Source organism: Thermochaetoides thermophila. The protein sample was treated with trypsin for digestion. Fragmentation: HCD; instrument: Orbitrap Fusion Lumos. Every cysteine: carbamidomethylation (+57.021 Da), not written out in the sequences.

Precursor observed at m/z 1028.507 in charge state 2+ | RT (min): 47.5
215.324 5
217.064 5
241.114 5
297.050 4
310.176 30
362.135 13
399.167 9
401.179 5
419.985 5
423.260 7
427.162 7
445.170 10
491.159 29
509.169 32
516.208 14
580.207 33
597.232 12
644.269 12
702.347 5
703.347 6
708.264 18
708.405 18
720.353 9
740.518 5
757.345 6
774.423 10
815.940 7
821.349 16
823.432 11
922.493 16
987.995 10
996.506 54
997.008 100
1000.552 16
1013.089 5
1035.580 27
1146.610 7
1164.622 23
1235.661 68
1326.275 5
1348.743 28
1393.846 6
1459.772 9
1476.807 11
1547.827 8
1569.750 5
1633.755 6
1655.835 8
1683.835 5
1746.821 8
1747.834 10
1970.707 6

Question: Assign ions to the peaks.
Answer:
y2	310.18
b3	362.14
int DRE	401.18
y3	423.26
b4-CH4SO	445.17
b4-H2O	491.16
b4	509.17
b5-CH4SO	516.21
b5	580.21
b6-CH4SO	644.27
b6	708.26
y5	708.41
b7-CH4SO	757.35
y13^2	774.42
b7	821.35
y6	823.43
y7	922.49
prec-CH4SO^2	996.51
prec-CH4SO^2+i	997.01
y8	1035.58
y9-H2O	1146.61
y9	1164.62
y10	1235.66
y11	1348.74
y12-NH3	1459.77
y12	1476.81
y13	1547.83
b14-CH4SO	1569.75
b14	1633.76
b15	1746.82
b15+i	1747.83

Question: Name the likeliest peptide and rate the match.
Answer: [-17.0265]-QYSM[+15.9949]AQIAELVDREIYK
Confidence: firm, 99%

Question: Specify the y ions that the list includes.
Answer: y2, y3, y5, y6, y7, y8, y9, y10, y11, y12 and y13.

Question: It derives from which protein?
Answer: NADH dehydrogenase (Ubiquinone)-like protein (CTHT_0048740, G0SB35, Chaetomium thermophilum), residues 252 to 268.

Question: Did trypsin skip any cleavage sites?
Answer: 1: after R13.